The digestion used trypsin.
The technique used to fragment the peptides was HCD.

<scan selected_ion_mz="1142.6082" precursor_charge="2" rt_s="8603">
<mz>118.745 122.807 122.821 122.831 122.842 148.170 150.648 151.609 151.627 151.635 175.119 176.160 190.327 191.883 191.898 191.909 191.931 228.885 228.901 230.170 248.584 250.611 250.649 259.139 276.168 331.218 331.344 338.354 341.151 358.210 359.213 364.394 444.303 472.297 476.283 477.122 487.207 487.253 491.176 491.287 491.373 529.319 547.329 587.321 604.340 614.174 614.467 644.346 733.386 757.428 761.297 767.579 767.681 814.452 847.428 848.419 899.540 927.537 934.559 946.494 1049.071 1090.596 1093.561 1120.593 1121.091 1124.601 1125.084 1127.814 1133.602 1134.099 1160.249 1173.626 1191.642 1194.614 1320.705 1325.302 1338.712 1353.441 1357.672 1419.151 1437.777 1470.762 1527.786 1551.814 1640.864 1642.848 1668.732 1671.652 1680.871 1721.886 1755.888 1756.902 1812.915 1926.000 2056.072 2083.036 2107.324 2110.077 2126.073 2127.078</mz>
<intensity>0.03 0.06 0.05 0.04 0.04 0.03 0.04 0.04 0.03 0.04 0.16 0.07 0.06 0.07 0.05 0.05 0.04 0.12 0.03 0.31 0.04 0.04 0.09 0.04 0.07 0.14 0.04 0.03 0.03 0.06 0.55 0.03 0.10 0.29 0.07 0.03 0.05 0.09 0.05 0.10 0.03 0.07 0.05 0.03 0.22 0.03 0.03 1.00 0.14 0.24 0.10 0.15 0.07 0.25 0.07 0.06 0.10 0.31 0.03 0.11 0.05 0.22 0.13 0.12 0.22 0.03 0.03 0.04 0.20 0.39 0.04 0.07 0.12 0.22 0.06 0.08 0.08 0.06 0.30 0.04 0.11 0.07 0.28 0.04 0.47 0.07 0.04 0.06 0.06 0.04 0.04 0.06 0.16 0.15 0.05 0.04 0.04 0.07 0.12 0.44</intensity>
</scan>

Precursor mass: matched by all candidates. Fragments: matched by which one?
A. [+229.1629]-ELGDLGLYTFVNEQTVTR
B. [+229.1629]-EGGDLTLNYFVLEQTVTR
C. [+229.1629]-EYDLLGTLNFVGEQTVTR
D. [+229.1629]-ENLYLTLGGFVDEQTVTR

Pick A, [+229.1629]-ELGDLGLYTFVNEQTVTR. b and y ions that find a matching peak: 30 for A, 10 for B, 10 for C and 11 for D.

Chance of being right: 99%
Peak assignments: {"175.119": "y1", "230.170": "tag ion", "259.139": "y2-NH3", "276.168": "y2", "331.218": "a1", "358.210": "y3-NH3", "359.213": "b1", "444.303": "a2", "472.297": "b2", "476.283": "y4", "529.319": "b3", "587.321": "y5-NH3", "604.340": "y5", "644.346": "b4", "733.386": "y6", "757.428": "b5", "814.452": "b6", "847.428": "y7", "899.540": "a7", "927.537": "b7", "946.494": "y8", "1090.596": "b8", "1093.561": "y9", "1133.602": "p-H2O^2", "1134.099": "p-NH3^2", "1173.626": "b9-H2O", "1191.642": "b9", "1194.614": "y10", "1320.705": "b10-H2O", "1338.712": "b10", "1357.672": "y11", "1437.777": "b11", "1470.762": "y12", "1527.786": "y13", "1551.814": "b12", "1640.864": "y14", "1680.871": "b13", "1755.888": "y15", "1756.902": "y15 M+1", "1812.915": "y16", "1926.000": "y17", "2110.077": "b17"}